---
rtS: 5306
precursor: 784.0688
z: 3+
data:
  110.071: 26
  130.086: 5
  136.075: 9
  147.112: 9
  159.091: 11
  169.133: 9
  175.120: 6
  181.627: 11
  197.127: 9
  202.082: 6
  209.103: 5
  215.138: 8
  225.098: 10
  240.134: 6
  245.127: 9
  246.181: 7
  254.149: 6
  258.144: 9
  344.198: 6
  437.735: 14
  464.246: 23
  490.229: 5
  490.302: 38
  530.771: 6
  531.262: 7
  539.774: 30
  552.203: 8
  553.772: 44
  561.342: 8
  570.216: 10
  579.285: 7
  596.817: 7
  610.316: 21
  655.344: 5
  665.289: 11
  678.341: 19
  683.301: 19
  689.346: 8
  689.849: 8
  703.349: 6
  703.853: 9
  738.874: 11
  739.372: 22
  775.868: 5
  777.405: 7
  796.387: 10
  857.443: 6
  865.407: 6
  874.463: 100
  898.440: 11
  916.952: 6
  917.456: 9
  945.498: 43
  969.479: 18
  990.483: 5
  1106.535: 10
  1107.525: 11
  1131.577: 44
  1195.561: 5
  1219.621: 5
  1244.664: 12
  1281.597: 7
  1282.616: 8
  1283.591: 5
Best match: VGTLFHQDAHLWAPVVDTTSR
Reliability: 99%
Mods: none
Elemental formula: C106H160N30O31
Calculated monoisotopic mass: 2349.1866 Da
Precursor error: -0.9 ppm
Measured neutral mass: 2349.185 Da
Assigned peaks:
- imm H, 110.07
- imm W, 159.09
- PV-28 internal, 169.13
- y1, 175.12
- PV internal, 197.13
- AH internal, 209.10
- TL internal, 215.14
- b3-18, 240.13
- y2-17, 245.13
- b3, 258.14
- y8^2, 437.74
- y4, 464.25
- b10^2, 553.77
- b11^2, 610.32
- y6, 678.34
- b12^2, 703.35
- b12^2 isotope, 703.85
- b13^2, 738.87
- y7, 777.41
- y8-17, 857.44
- y8, 874.46
- b8, 898.44
- y16^2, 916.95
- y16^2 isotope, 917.46
- y9, 945.50
- b9, 969.48
- y17^2, 990.48
- b10, 1106.54
- y10, 1131.58
- b11, 1219.62
- y11, 1244.66

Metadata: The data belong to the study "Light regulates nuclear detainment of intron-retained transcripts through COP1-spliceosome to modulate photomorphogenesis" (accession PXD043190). The sample was sourced from Arabidopsis thaliana. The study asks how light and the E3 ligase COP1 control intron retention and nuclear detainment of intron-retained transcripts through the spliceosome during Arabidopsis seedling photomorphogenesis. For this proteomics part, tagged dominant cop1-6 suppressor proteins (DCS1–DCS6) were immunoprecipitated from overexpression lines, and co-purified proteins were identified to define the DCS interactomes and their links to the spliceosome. Experimental condition: genotype: DCS3 overexpression (HA tag); treatment: immunoprecipitation bait DCS3 (HA tag). The sample was digested using trypsin. The peptide ions were fragmented by HCD; the mass spectrometer was Orbitrap Fusion.